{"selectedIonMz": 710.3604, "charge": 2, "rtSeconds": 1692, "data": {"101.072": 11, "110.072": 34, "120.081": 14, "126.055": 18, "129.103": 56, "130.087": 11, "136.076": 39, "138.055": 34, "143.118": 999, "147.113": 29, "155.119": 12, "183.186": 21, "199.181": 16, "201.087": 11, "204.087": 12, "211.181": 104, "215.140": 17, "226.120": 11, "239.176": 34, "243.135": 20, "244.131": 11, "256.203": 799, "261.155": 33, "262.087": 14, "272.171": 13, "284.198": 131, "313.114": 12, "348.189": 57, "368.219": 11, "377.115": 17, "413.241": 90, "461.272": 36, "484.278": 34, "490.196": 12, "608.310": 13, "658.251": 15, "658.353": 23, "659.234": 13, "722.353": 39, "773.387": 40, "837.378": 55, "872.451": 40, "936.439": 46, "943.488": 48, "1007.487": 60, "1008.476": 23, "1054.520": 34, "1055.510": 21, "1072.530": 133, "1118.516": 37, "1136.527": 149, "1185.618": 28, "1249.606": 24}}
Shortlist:
1. (cam)-LIEAVDNM(ox)LSNK | 0.80
Fragment assignments: 129.10 -> y(1)-H2O, 130.09 -> y(1)-NH3, 143.12 -> a(1), 147.11 -> y(1), 201.09 -> internal EA, 215.14 -> internal IE-CO, 243.14 -> internal IE, 244.13 -> y(2)-NH3, 256.20 -> a(2), 261.16 -> y(2), 262.09 -> internal NM(ox), 284.20 -> b(2), 348.19 -> y(3), 377.12 -> internal DNM(ox), 413.24 -> b(3), 461.27 -> y(4), 484.28 -> b(4), 490.20 -> internal DNM(ox)L, 608.31 -> y(5), 658.35 -> y(6)-CH4SO, 722.35 -> y(6), 837.38 -> y(7), 872.45 -> y(8)-CH4SO, 936.44 -> y(8), 943.49 -> y(9)-CH4SO, 1007.49 -> y(9), 1054.52 -> b(9)-H2O, 1055.51 -> b(9)-NH3, 1072.53 -> b(9), 1118.52 -> y(10)-H2O, 1136.53 -> y(10), 1185.62 -> y(11)-CH4SO, 1249.61 -> y(11)

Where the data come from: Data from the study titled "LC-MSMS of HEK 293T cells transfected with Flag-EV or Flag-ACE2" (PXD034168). This one is from Homo sapiens. Anti-FLAG M2 immunoprecipitation from transfected HEK293T lysates, SDS-PAGE, whole-lane excision, in-gel trypsin digestion; Easy-nLC 1000 nanoLC coupled to Q Exactive, searched with Proteome Discoverer 1.4. The proteins were cleaved with trypsin. These are HCD spectra acquired on Q Exactive HF.